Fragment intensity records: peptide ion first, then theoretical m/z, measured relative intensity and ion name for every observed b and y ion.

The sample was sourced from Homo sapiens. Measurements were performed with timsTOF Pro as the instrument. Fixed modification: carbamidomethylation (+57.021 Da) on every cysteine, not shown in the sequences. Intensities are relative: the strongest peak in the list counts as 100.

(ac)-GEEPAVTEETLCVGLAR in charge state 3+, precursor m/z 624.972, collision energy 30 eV
394.7260 50 y7(2+)
509.7711 45 y9(2+)
526.2144 19 b5
574.2924 31 y10(2+)
624.8163 57 y11(2+)
625.2828 46 b6
675.3607 99 y6
726.3304 4 b7
758.3954 81 y14(2+)
788.4447 100 y7
887.4380 45 y16(2+)
1085.4634 32 b10

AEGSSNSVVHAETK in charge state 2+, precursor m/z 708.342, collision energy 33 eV
377.2031 49 y3
432.1725 94 b5
448.2402 76 y4
546.2155 97 b6
585.2991 100 y5
684.3675 17 y6
783.4359 39 y7
831.3843 71 b9
870.4680 40 y8
1071.5430 61 y10
1158.5750 32 y11
1215.5964 29 y12

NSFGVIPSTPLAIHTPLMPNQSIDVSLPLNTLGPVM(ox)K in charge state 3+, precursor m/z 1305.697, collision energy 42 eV
406.1721 84 b4
490.2694 46 y4
505.2405 100 b5
618.3246 58 b6
875.4655 48 y8
1085.5659 81 y20(2+)

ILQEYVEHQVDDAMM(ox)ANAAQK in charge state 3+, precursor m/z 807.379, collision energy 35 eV
227.1754 39 b2
346.2085 44 y3
355.2340 41 b3
417.2456 28 y4
484.2766 65 b4
531.2885 47 y5
533.7365 100 y10(2+)
570.7878 63 b9(2+)
591.2499 51 y11(2+)
602.3256 35 y6
620.3220 49 b10(2+)
647.3399 16 b5
704.8134 35 y13(2+)
735.3490 86 b12(2+)
746.4083 26 b6
749.3610 81 y7
770.8676 44 b13(2+)
837.8641 27 y15(2+)
880.4016 34 y8
887.3984 38 y16(2+)
909.9055 42 b15(2+)
951.4387 27 y9
968.9301 33 y17(2+)
1012.5098 21 b8
1033.4513 38 y18(2+)
1066.4656 45 y10
1097.4806 65 y19(2+)
1137.5120 33 b20(2+)
1140.5684 32 b9
1154.0226 11 y20(2+)
1181.4926 54 y11
1280.5609 32 y12

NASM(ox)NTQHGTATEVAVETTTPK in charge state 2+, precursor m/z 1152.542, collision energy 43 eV
244.1656 100 y2
635.2454 47 b6
676.3512 57 y6
763.3040 45 b7
1058.4320 49 b10
1347.7002 5 y13

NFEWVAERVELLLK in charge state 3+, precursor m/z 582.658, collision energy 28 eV
391.1612 28 b3
535.8320 53 y9(2+)
678.4059 99 y11(2+)
742.9272 100 y12(2+)
816.4614 66 y13(2+)
1169.7252 38 y10

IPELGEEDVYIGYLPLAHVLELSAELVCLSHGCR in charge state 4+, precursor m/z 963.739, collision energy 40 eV
340.1867 28 b3
392.1711 34 y3
445.1920 58 y7(2+)
453.2708 37 b4
529.2300 40 y4
551.2682 45 y9(2+)
616.2620 41 y5
639.3348 42 b6
729.3461 34 y6
751.3661 32 y13(2+)
768.3774 53 b7
883.4044 47 b8
889.3767 31 y7
921.9637 100 y16(2+)
982.4728 24 b9
988.4451 23 y8
990.4931 29 y17(2+)
1082.5537 63 y19(2+)
1131.0801 61 y20(2+)
1145.5361 43 b10
1258.6201 32 b11
1315.6416 13 b12

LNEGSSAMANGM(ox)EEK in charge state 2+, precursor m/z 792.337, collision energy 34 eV
414.1983 68 b4
552.2334 100 y4
794.3349 30 y7
925.3754 68 y8
1170.4766 69 y11
1356.5406 92 y13

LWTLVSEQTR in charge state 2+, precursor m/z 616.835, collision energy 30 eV
276.1666 7 y2
300.1707 19 b2
401.2183 15 b3
404.2252 10 y3
514.3024 15 b4
533.2678 8 y4
613.3708 8 b5
620.2998 6 y5
700.4028 9 b6
719.3682 81 y6
829.4454 4 b7
832.4523 32 y7
933.5000 100 y8
1058.5516 4 b9
1119.5793 6 y9

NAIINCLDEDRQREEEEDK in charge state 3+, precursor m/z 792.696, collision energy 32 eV
299.1714 47 b3
520.2249 35 y4
609.7891 100 y9(2+)
667.3026 44 y10(2+)
686.3290 58 b6
731.8239 28 y11(2+)
789.3373 45 y12(2+)
845.8794 39 y13(2+)
914.4400 54 b8
982.9161 67 y15(2+)
1039.4581 52 y16(2+)
1096.0002 47 y17(2+)

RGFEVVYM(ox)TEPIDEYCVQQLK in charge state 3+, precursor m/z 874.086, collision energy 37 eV
260.1969 19 y2
344.6925 19 b6(2+)
361.1983 19 b3
388.2102 22 y6(2+)
388.2554 27 y3
426.2242 14 b7(2+)
469.7419 11 y7(2+)
490.2408 23 b4
499.7419 44 b8(2+)
516.3140 60 y4
534.2631 30 y8(2+)
550.2657 16 b9(2+)
589.3093 30 b5
591.7766 38 y9(2+)
614.7870 12 b10(2+)
615.3824 36 y5
648.3187 16 y10(2+)
663.3134 15 b11(2+)
688.3777 72 b6
696.8450 100 y11(2+)
719.8554 13 b12(2+)
761.3663 22 y12(2+)
775.4131 21 y6
777.3689 19 b13(2+)
841.8901 18 b14(2+)
851.4410 60 b7
885.4078 30 y14(2+)
923.4218 15 b15(2+)
938.4764 46 y7
966.9395 9 y15(2+)
998.4764 27 b8
1003.4371 13 b16(2+)
1016.4738 12 y16(2+)
1067.5190 12 y8
1099.5240 9 b9
1117.0006 17 b18(2+)
1181.0299 2 b19(2+)
1182.5459 18 y9
1228.5667 33 b10
1232.5742 10 y20(2+)
1237.5720 8 b20(2+)
1295.6300 12 y10
1392.6827 25 y11
1438.7035 6 b12
1521.7253 13 y12

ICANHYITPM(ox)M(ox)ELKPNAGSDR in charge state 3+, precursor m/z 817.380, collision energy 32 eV
596.2609 41 b5
716.3322 100 y7
846.4082 86 y15(2+)
872.4083 90 b7
1089.0094 46 y19(2+)
1138.5109 74 b20(2+)